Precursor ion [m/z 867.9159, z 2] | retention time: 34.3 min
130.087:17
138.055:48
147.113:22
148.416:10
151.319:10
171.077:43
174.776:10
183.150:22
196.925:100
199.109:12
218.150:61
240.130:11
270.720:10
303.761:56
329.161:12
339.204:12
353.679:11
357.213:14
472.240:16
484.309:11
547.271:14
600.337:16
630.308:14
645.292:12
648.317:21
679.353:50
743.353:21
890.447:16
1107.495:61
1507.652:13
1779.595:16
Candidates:
1. KVEDGVGC[Carbamidomethyl]LETAEEAK, probability 99%
PTMs: carbamidomethylation on C8
Formula: C71H119N19O29S
Theoretical neutral mass: 1733.8142 Da
Error: +1.8 ppm
Bonds covered: 9 of 15
From protein: Myosin-9 (MYH9, F6X485)
Protein positions: 1393-1408
Measured neutral mass: 1733.817 Da
Fragment matches: 130.09 y1-17 | 147.11 y1 | 218.15 y2 | 339.20 b3-18 | 357.21 b3 | 472.24 b4 | 547.27 y5 | 648.32 y6 | 890.45 y8 | 1107.50 y10 | 1507.65 y14

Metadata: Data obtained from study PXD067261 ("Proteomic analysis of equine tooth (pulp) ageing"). organism=Equus caballus. The sample: material: dental pulp of cheek tooth; extract: guanidine hydrochloride extract. Protease for the digest: trypsin. Data acquired on Q Exactive HF.